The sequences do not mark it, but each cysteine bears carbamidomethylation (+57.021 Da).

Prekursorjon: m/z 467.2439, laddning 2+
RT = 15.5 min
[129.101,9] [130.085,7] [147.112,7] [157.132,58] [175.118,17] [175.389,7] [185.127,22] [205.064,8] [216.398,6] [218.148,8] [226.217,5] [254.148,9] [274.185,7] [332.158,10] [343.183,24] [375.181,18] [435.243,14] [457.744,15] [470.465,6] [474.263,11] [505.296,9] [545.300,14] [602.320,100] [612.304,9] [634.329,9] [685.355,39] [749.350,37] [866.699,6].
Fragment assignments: 175.118 (y1), 274.185 (y2), 474.263 (y4), 545.300 (y5), 602.320 (y6), 749.350 (y7), 375.181 (y7(2+)), 185.127 (b2), 332.158 (b3), 685.355 (y7-CH4SO), 343.183 (y7-CH4SO(2+)), 157.132 (a2), 435.243 (precursor-CH4SO(2+)), 205.064 (int M(ox)G)
Candidates, best first:
#1 ALM(ox)GAEAVR	high, 99%
Mods: oxidation on M3
Precursor mass error: -1.8 ppm
Backbone bonds with an ion: 6 of 8
Neutral mass: 932.473 Da

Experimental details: Digest: trypsin. The measurements used Orbitrap Exploris 480 as the mass spectrometer and HCD for fragmentation.